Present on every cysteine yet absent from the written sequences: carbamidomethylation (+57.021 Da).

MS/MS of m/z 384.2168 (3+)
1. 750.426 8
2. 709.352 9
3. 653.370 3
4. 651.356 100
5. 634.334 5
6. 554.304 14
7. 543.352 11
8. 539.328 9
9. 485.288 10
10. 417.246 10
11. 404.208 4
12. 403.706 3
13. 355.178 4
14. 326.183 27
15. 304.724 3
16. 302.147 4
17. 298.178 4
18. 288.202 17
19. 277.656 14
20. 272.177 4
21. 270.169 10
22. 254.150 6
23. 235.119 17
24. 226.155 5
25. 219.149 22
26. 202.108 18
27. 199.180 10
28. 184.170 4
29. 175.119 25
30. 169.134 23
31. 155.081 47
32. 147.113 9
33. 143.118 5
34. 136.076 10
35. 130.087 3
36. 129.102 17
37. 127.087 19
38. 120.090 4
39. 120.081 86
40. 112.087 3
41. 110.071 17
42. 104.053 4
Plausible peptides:
1. VFGPVPHELR, 0.99
Modified residues: none
Chemical formula: C54H83N15O13
Calculated mass: 1149.6295 Da
Precursor mass error: -0.8 ppm
Intensity explained: 70%
Cleavages seen: 6 of 9
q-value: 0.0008
Measured neutral mass: 1149.629 Da
Order taken from the database: V1-P4
Fragment matches: y1 = 175.119 | y2 = 288.202 | y3 = 417.246 | y4 = 554.304 | y4^2+ = 277.656 | y5 = 651.356 | y5^2+ = 326.183 | y6 = 750.426 | y5-NH3 = 634.334 | a2 = 219.149 | internal-GP-CO = 127.087 | internal-GP = 155.081 | internal-PH = 235.119 | internal-GPV = 254.150 | internal-FGP = 302.147 | Imm-H = 110.071 | Imm-R-NH3 = 112.087 | Imm-F = 120.081

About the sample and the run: The protease here was trypsin. Source instrument: Q Exactive.